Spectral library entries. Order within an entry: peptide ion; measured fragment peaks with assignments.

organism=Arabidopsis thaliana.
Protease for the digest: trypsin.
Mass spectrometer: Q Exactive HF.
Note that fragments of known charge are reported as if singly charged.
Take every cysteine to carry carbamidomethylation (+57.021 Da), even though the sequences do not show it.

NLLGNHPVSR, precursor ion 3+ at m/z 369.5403
84.081 6
86.097 53 Imm-L/I
87.056 8 a1
88.040 11
110.072 32 Imm-H
120.081 27
129.102 12
136.076 2
141.102 11
147.113 2
155.118 14
166.087 2
167.056 2
169.134 5
171.113 3 internal LG
175.119 12 y1
183.113 17
191.118 14
199.181 3
200.139 82 a2
213.087 4
228.135 16 b2
229.640 29 y4(2+)
235.082 2
237.160 5
240.153 2
249.157 2
262.151 6 y2
279.171 5
291.121 10
292.103 5
301.130 9
307.164 2
309.129 9 internal GNH
338.163 4
341.218 4 b3
346.679 6 y6-NH3(2+)
355.190 9 y6(2+)
361.219 9 y3
377.192 4
389.191 2
394.220 13
396.201 13
414.213 12
422.214 7 internal LGNH
458.272 100 y4
496.789 4 y9(2+)
501.777 3
587.293 6
594.322 5
595.330 37 y5
642.325 2
701.386 11
709.376 2 y6
731.359 10
749.368 22 y7-NH3
766.394 79 y7
776.378 4
862.453 20 y8-NH3
879.479 93 y8
887.451 76
1002.548 11
1034.519 25
1072.552 25
Confidence: almost certain

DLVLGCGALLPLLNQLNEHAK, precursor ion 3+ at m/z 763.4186
183.149 2 internal LP-CO
184.071 1
185.165 4 internal LV-CO
201.123 24 a2
211.144 2 internal LP
212.066 1
213.160 3 internal LV
218.059 1 internal GC
229.093 8
229.118 42 b2
242.150 5 internal QL
275.079 2 internal GCG
283.166 3
289.096 4 internal CGA
311.133 2
318.123 2
328.189 25 b3
331.141 1 internal LGC
346.118 4 internal GCGA
355.233 2 internal GALL
373.185 3
402.179 3 internal CGAL
414.180 4
431.207 4
441.268 1 b4
459.202 12
463.267 2
487.271 1
515.264 2
527.265 5
544.291 8
554.274 3
572.286 13
598.295 3 y5
640.349 2
657.378 2
685.370 5
711.378 4 y6
779.370 3
782.421 1
815.975 2 y15(2+)
839.435 3 y7
868.435 2
878.429 4
895.503 1
927.563 2
953.478 11 y8
981.038 2 y18(2+)
981.528 6
1059.564 3
1066.566 7 y9
1128.598 5
1130.594 4
1179.643 4 y10
1199.632 8
1258.688 1 y11-H2O
1259.671 7 y11-NH3
1276.699 100 y11
1298.706 1
1389.786 21 y12
1502.872 4 y13
1790.951 1 y16
1810.890 3
1847.972 8 y17
Confidence: almost certain

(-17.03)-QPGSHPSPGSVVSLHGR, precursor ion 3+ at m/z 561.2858
120.081 3
129.102 10
136.076 9
143.118 4
147.114 5
159.112 3 internal SV-CO
171.112 8
171.149 4
173.129 5 internal SL-CO
175.119 8 y1
185.105 6 y3(2+)
185.164 3
187.108 4 internal SV
195.087 7 internal HG
201.123 3 internal SL
215.139 3
228.134 4
232.141 8 y2
241.645 4 y4(2+)
272.171 6
369.199 26 y3
444.201 5
458.199 6 b10(2+)
462.209 7 a5
472.192 4 b5-H2O
472.285 8
482.283 19 y4
490.203 15 b5
548.294 3 y11(2+)
552.281 4
569.315 100 y5
571.339 3
595.304 3
650.362 4
656.271 6
668.384 69 y6
672.407 7
674.290 15 b7
767.453 7 y7
792.397 3
824.498 4
828.364 14 b9
842.497 3
859.426 4
880.443 4
892.480 3
895.416 5
897.385 41 b10-H2O
915.395 35 b10
922.459 4
923.460 4
968.454 4
986.458 4
996.454 13 b11-H2O
1008.524 3
1008.558 10 y10
1014.464 33 b11
1019.525 8
1104.533 4
1113.523 4 b12
1192.646 6 y12
1483.794 10
1667.880 3
1681.830 90 precursor
Confidence: almost certain